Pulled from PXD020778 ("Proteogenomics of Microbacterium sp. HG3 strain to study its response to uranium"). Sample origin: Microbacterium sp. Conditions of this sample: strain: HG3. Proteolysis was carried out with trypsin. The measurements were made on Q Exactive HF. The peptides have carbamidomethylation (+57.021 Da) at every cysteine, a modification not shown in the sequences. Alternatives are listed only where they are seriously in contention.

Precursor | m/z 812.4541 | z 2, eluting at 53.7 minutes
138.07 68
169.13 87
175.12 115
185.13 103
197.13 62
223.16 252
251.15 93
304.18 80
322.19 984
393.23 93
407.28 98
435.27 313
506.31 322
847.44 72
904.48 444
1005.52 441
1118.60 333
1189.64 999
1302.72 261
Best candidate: IAHIALTGGSMGGAVLR [uncertain, 50%] or LAHIALTGGSMGGAVLR [uncertain, 50%]
The I/L forms fit the peaks equally well.
Precursor neutral mass: 1622.894 Da
Assigned peaks, assuming the first: y1+ 175.12, y9+ 847.44, y11+ 1005.52, y12+ 1118.60, y13+ 1189.64, y14+ 1302.72, b2+ 185.13, b3+ 322.19, b4+ 435.27, b5+ 506.31, b3-H2O+ 304.18, a4+ 407.28, internal-HI-CO 223.16, internal-HI 251.15, internal-AHIA 393.23